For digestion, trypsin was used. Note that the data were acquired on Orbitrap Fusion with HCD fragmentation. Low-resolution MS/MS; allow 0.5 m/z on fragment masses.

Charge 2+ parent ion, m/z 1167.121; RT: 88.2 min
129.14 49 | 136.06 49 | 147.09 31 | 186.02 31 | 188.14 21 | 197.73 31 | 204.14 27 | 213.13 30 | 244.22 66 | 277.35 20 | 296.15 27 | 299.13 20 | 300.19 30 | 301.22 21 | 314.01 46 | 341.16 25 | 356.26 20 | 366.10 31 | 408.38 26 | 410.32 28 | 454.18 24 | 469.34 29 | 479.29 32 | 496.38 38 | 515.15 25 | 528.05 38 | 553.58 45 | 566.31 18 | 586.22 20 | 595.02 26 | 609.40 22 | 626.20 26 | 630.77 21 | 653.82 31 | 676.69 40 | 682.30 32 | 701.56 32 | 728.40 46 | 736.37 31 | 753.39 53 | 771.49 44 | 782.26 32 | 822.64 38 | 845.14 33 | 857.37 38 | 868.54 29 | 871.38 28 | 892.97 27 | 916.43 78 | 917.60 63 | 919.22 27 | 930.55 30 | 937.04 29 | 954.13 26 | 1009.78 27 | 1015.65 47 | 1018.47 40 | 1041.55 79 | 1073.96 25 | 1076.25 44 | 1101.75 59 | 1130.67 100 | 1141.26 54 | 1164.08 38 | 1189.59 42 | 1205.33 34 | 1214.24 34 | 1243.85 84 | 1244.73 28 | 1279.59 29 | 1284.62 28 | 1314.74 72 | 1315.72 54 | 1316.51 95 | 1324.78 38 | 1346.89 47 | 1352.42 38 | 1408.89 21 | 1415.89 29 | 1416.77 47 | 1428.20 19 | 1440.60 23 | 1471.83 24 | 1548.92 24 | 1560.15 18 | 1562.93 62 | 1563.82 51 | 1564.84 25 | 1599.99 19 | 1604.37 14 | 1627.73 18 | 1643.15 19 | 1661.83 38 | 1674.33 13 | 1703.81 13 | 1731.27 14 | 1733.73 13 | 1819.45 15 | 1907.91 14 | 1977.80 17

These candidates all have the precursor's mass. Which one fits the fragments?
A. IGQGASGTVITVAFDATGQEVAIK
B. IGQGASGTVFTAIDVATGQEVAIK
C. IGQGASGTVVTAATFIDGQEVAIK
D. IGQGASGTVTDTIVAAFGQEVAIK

Selected: B, IGQGASGTVFTAIDVATGQEVAIK. The number of matched b and y ions is 12 for A, 17 for B, 12 for C and 11 for D.

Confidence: confident
Fragment matches:
129.14	y1-H2O
147.09	y1
299.13	b3
356.26	b4
410.32	b5-NH3
496.38	b6-H2O
753.39	b9-H2O
771.49	b9
782.26	y15(2+)
916.43	y9
954.13	y19(2+)
1015.65	y10
1130.67	y11
1243.85	y12
1244.73	y12 iso1
1314.74	y13
1315.72	y13 iso1
1415.89	y14
1471.83	b16-NH3
1562.93	y15
1563.82	y15 iso1
1661.83	y16